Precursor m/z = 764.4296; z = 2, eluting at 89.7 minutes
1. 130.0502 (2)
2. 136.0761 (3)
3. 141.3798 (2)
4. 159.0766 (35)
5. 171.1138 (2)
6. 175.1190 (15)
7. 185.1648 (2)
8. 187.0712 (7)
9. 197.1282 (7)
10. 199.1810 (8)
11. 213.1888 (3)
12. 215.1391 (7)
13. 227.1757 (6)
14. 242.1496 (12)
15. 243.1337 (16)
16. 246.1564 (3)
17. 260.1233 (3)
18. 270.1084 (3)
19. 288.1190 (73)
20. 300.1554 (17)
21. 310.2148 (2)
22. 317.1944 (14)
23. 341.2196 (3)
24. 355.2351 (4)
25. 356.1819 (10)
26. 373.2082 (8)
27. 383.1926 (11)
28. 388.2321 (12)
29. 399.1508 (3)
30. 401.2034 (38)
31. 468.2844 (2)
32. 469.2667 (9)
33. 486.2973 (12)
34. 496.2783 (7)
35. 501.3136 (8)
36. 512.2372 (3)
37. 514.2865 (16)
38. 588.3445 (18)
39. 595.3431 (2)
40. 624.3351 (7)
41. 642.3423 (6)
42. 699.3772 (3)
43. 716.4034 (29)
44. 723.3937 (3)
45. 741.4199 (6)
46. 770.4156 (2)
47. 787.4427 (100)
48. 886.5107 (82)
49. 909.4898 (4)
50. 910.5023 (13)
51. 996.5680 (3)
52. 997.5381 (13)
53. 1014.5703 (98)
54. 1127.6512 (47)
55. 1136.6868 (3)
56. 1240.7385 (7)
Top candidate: TGELLQVAQSLAAAR 99%
Mods: none | Formula: C65H114N20O22 | Calculated mass: 1526.8417 Da | Precursor error: +2.0 ppm | Bonds covered: 13 of 14 | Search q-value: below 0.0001 | Protein match: Chaperone protein DnaK (dnaK_1, A0A4Y4B509) | Position in protein: 583-597 | Measured neutral mass: 1526.845 Da | Stretches of unproven order: T1-G2
Peak assignments:
159.0766,b2
171.1138,internal VA
175.1190,y1
187.0712,internal GE
199.1810,internal LL-CO
215.1391,internal EL-CO
227.1757,internal LL
242.1496,internal LQ
243.1337,internal EL
246.1564,y2
260.1233,a3
270.1084,b3-H2O
288.1190,b3
300.1554,internal GEL
317.1944,y3
341.2196,internal LQV
355.2351,internal LLQ
373.2082,a4
383.1926,b4-H2O
388.2321,y4
401.2034,b4
496.2783,b5-H2O
501.3136,y5
514.2865,b5
588.3445,y6
624.3351,b6-H2O
642.3423,b6
699.3772,y7-NH3
716.4034,y7
741.4199,b7
770.4156,y8-NH3
787.4427,y8
886.5107,y9
996.5680,y10-H2O
997.5381,y10-NH3
1014.5703,y10
1127.6512,y11
1240.7385,y12

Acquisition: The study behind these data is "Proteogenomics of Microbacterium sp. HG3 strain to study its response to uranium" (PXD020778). The specimen is from Microbacterium sp. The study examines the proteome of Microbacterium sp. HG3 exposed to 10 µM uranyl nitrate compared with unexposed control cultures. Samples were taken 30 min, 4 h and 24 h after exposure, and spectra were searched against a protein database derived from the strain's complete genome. Sample conditions: strain: HG3. Cleaved with trypsin. MS used: Q Exactive HF.